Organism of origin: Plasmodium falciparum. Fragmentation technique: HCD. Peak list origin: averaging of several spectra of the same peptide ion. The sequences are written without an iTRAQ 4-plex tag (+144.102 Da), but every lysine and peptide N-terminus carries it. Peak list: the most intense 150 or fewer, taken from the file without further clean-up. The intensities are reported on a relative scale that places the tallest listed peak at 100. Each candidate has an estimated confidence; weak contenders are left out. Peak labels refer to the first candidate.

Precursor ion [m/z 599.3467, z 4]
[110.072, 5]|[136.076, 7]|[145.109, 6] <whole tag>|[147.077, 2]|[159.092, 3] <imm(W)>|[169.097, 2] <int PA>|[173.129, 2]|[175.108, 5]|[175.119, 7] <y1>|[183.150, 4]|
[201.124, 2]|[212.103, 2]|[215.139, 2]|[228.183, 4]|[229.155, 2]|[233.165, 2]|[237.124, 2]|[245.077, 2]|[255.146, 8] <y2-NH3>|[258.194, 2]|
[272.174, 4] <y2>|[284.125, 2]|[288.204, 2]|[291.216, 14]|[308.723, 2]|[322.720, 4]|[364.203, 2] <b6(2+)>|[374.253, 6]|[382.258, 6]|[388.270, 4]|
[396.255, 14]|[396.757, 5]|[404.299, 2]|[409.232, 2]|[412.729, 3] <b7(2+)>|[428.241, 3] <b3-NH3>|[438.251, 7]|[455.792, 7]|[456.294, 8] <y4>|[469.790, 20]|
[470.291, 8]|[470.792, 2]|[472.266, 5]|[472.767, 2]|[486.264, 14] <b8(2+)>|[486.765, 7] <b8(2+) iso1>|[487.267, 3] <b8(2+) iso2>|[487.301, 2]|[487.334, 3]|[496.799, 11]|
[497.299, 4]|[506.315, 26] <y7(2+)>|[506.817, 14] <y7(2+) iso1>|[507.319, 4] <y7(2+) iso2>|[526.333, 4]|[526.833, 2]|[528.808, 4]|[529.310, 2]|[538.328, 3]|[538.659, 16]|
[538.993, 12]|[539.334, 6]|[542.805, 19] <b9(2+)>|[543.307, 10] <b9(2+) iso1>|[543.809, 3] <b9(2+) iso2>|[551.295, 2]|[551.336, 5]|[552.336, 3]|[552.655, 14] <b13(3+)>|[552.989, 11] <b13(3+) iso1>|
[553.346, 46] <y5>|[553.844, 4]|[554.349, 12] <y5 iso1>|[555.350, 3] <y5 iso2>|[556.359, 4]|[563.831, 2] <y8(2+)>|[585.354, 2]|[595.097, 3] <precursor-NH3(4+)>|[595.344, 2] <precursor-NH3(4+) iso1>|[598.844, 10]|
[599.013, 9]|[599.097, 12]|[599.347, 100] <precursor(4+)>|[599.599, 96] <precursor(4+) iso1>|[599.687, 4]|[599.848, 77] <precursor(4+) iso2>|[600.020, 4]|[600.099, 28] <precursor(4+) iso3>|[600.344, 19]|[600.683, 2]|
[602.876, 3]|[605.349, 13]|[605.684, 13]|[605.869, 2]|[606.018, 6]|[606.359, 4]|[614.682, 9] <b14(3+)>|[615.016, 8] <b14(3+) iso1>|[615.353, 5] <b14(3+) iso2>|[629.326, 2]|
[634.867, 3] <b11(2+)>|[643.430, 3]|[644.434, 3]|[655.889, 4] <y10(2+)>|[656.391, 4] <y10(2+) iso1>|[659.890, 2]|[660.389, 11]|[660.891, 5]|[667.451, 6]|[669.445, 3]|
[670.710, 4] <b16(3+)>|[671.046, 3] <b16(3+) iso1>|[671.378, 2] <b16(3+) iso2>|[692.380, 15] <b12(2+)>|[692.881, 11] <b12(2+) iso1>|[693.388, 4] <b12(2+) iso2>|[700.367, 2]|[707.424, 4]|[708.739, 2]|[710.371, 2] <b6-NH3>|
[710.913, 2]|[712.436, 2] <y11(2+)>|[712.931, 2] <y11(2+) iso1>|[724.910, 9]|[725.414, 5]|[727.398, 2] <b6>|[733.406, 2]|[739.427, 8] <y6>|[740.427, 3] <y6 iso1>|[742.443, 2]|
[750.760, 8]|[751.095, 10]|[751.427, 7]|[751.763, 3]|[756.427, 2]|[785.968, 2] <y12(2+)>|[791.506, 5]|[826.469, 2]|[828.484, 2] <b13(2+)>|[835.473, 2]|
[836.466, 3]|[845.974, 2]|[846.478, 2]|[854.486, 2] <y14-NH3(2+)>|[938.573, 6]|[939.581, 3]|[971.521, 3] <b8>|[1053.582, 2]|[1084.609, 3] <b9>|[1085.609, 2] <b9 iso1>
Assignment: GSRPQGPFLIADKWPALPR
Confidence in the match: 99%
Modified residues: only the fixed ones; Elemental formula: C106[13C]6H176N30[15N]2O26; Calculated mass: 2393.3576 Da; Bond coverage: 12 of 18; Order not fixed by the main ion series: G1-G6, I10-A11